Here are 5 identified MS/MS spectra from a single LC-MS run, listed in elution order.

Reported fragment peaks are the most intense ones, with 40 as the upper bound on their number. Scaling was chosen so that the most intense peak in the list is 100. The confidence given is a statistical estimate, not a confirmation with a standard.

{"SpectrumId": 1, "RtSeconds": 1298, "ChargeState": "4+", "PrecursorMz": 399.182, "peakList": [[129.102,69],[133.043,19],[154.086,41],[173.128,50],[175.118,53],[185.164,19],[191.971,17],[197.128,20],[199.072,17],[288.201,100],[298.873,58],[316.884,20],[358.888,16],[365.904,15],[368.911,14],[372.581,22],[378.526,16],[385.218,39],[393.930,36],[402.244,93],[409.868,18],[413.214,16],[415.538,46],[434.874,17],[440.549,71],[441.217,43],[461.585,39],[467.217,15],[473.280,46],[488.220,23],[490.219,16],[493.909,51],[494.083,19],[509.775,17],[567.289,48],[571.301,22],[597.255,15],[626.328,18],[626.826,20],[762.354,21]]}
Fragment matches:
175.118 y1
288.201 y2
402.244 y3
473.280 y4
762.354 y6
509.775 y8++
567.289 y9++
378.526 y9+++
440.549 y11+++
385.218 y3-NH3
133.043 immonium C(cam)
Match: NC(cam)GEDKKC(cam)EANLR (99%)
Neutral mass: 1592.699 Da

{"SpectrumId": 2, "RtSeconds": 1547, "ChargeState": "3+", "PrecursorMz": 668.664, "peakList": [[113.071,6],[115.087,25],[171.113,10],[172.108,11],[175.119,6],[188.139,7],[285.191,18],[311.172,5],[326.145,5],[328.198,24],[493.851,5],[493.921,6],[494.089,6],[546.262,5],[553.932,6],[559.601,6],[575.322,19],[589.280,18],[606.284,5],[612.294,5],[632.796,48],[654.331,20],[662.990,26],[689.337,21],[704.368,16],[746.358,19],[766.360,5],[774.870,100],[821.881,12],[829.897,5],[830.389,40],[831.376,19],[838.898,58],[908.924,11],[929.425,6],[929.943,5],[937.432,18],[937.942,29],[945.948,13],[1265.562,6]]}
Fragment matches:
175.119 y1
575.322 y5
704.368 y6
589.280 y11++
632.796 y12++
689.337 y13++
746.358 y14++
774.870 y15++
838.898 y16++
559.601 y16+++
945.948 y18++
171.113 b2
328.198 b3
766.360 y15-NH3++
829.897 y16-H2O++
830.389 y16-NH3++
908.924 y17-NH3++
937.432 y18-NH3++
311.172 b3-NH3
662.990 prec-NH3+++
937.942 y18-NH3++ isotope
Match: LGR(cit)QGNLSSSGNQEGSQKR (98%)
Neutral mass: 2002.970 Da

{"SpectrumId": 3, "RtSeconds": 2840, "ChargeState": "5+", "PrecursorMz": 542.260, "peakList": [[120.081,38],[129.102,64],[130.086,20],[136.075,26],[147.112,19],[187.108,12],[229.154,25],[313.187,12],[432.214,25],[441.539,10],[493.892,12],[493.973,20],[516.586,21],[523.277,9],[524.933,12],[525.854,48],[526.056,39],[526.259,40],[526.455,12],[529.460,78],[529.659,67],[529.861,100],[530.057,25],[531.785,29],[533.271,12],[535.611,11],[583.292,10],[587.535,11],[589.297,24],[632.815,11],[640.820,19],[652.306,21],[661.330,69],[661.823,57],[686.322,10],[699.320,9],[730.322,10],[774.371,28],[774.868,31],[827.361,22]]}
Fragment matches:
147.112 y1
531.785 y8++
589.297 y9++
632.815 y10++
661.330 y11++
774.371 y13++
516.586 y13+++
129.102 y1-H2O
130.086 y1-NH3
523.277 y8-NH3++
529.460 prec-CH4SO^5
120.081 immonium F
136.075 immonium Y
529.659 prec-CH4SO^5 isotope
529.861 prec-CH4SO^5 2nd isotope
530.057 prec-CH4SO^5 3rd isotope
774.868 y13++ isotope
Match: M(ox)DVTDKYKYPEGSDQERQVFQK (90%)
Neutral mass: 2706.264 Da

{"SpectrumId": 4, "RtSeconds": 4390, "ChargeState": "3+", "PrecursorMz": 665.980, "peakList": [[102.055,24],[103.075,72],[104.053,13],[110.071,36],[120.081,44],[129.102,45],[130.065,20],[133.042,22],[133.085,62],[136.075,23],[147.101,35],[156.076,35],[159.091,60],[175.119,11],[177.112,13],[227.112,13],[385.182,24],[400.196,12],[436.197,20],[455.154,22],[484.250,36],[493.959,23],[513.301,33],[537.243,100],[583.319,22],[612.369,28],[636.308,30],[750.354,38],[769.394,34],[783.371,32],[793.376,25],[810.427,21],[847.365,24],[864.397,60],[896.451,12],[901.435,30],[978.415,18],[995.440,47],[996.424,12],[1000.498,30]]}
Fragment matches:
175.119 y1
436.197 y3
537.243 y4
636.308 y5
750.354 y6
864.397 y7
995.440 y8
513.301 b5
612.369 b6
901.435 b8
1000.498 b9
847.365 y7-NH3
978.415 y8-NH3
102.055 immonium E
104.053 immonium M
133.042 immonium C(cam)
Match: DGKLVVEC(cam)VMNNVTC(cam)TR with an M+1 precursor (90%)
Neutral mass: 1994.918 Da (M+1 peak)

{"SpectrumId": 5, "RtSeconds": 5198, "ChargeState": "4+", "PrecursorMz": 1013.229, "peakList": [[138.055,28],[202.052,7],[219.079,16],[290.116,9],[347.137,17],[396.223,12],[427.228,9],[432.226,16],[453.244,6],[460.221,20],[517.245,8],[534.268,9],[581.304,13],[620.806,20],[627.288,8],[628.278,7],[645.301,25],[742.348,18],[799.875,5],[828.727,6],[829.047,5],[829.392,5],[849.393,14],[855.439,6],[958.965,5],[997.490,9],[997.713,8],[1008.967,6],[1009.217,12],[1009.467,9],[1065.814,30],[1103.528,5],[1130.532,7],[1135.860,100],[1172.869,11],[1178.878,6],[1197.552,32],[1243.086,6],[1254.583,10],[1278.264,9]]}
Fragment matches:
620.806 y10++
799.875 y13++
849.393 y14++
828.727 y21+++
1065.814 y27+++
1103.528 y28+++
1135.860 y29+++
1197.552 y31+++
219.079 b2
290.116 b3
347.137 b4
460.221 b5
517.245 b6
645.301 b7
742.348 b8
855.439 b9
1009.467 y8-H2O
396.223 b5-CH4SO
453.244 b6-CH4SO
581.304 b7-CH4SO
627.288 b7-H2O
628.278 b7-NH3
432.226 a5
1008.967 prec-NH3++++
1009.217 prec-NH3++++ isotope
Match: AM(ox)AGLGQPLPQEELDAMIREADVDQDGRVNYEEFAR (90%)
Neutral mass: 4048.887 Da

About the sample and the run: Sample organism: Homo sapiens. Secretome and extracellular vesicle proteins from AML blast cultures were analysed by LC-MS/MS on a Q Exactive. The sample: clinical group: acute myeloid leukemia; method: Q Exactive LC-MS/MS. The proteins underwent trypsin digestion. Fragmentation: HCD.